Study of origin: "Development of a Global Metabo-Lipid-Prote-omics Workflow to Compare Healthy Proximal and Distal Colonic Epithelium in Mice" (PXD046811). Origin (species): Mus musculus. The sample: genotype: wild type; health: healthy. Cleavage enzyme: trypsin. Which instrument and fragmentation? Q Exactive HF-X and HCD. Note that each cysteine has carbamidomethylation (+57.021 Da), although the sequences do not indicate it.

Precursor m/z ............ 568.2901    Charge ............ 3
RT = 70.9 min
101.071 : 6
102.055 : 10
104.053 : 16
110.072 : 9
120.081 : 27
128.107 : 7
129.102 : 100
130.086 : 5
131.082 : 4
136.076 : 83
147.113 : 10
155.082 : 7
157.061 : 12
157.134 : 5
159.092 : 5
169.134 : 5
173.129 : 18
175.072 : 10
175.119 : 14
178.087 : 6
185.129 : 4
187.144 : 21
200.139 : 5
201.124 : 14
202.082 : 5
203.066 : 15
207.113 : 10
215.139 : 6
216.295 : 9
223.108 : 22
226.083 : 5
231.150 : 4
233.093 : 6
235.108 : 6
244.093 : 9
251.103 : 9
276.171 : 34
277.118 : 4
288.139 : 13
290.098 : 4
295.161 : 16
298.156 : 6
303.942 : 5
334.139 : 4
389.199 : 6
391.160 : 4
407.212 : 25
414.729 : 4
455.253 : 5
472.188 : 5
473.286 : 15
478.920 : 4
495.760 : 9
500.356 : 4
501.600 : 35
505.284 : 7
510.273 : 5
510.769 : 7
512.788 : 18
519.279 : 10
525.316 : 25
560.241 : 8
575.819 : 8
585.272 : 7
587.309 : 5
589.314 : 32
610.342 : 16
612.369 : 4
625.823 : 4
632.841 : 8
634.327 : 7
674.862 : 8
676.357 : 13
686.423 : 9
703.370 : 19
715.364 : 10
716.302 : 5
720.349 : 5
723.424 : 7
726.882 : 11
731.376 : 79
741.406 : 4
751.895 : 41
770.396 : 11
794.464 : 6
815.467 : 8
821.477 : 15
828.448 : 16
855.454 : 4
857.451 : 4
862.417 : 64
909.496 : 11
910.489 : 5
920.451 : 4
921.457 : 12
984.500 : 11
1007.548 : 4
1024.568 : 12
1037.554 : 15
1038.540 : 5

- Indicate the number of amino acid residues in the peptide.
  15 residues long.

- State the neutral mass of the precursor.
  1701.848 Da, where the mass equals 3 times (m/z − 1.00728).

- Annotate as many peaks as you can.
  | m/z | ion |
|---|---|
| 175.12 | y1 +R |
| 473.29 | y4 +GQL |
| 610.34 | y5 +H |
| 723.42 | y6 +L |
| 794.46 | y7 +A |
| 909.50 | y8 +D |
| 455.25 | y8++ |
| 1037.55 | y9 +Q |
| 519.28 | y9++ |
| 575.82 | y10++ +I |
| 632.84 | y11++ +N |
| 676.36 | y12++ +S |
| 726.88 | y13++ +T |
| 770.40 | y14++ +S |
| 251.10 | b2 +YS |
| 510.27 | y9-H2O++ |
| 510.77 | y9-NH3++ |
| 233.09 | b2-H2O |
| 334.14 | b3-H2O |
| 223.11 | a2 |
| 101.07 | imm. Q |
| 110.07 | imm. H |
| 136.08 | imm. Y |

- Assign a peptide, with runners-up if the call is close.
  * YSTSNIQDALHGQLR (secure, 99%)

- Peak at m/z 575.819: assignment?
  Assignment for m/z 575.819: y10++, i.e. the last 10 residues (IQDALHGQLR), charge 2+.

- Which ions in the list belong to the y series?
  y1, y4, y5, y6, y7, y8, y9, y10, y11, y12, y13 and y14.

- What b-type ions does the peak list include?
  b2.